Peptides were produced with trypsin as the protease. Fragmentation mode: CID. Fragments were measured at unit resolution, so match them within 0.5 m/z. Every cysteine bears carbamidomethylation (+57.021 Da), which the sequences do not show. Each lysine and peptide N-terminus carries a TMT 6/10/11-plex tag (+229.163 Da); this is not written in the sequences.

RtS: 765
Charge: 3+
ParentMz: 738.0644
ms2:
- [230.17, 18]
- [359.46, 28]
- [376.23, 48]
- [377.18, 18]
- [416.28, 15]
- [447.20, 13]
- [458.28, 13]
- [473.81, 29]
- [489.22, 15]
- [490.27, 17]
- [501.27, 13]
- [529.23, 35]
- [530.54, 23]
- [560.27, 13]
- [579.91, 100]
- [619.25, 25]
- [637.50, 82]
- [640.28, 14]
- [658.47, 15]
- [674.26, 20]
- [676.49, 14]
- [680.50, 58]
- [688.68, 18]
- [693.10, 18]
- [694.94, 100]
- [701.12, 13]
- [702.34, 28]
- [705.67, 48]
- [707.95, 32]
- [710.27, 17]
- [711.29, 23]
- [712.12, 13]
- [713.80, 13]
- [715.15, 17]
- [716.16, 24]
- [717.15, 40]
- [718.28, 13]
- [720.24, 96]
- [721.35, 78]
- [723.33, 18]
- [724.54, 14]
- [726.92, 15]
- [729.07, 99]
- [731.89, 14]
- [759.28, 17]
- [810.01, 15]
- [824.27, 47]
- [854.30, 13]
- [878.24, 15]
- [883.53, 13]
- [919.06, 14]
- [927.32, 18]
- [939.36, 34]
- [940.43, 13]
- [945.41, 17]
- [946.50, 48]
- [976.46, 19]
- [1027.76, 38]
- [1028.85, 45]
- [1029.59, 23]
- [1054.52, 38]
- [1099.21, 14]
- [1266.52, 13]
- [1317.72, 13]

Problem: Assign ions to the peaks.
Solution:
b6++ 579.91
b8++ 694.94
b7++ 637.50
y1+ 376.23
b4+ 946.50
y5+ 824.27
y7+ 1054.52
y6+ 939.36
b4++ 473.81
y12++ 927.32
b9++ 759.28
y11++ 878.24
b10++ 810.01
b11++ 883.53
y2+ 447.20
y6+ isotope 940.43
y9+ 1266.52
b2+ 458.28

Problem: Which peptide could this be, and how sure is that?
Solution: EVMKPDDDETFAK (prob. 0.99)

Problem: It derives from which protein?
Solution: Supervillin (SVIL, O95425), residues 1298 to 1310.

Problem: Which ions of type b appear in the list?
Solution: b2, b4, b6, b7, b8, b9, b10 and b11.